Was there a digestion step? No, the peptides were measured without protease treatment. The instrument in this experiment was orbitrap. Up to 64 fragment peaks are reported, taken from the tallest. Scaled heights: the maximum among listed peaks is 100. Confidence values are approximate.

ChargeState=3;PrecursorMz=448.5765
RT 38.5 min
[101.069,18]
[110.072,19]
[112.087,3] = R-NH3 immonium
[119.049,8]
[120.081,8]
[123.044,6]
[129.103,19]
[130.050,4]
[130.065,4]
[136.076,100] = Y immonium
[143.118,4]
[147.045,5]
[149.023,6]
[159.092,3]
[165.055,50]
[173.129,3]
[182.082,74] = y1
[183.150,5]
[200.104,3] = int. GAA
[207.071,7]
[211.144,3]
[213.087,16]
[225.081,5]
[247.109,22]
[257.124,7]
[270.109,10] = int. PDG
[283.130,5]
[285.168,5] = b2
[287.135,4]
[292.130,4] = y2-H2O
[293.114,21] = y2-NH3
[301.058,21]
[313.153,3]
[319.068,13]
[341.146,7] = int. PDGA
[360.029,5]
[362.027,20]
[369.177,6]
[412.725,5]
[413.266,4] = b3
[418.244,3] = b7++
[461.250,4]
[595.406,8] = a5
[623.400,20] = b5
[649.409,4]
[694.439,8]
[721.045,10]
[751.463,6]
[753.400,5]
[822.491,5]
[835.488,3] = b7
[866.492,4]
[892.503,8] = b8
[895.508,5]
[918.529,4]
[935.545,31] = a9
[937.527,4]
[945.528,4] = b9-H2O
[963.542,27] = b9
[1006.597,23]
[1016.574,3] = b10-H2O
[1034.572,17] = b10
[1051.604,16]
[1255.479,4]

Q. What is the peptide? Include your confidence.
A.
* RQKPLPDGAAQY, very strong, 99%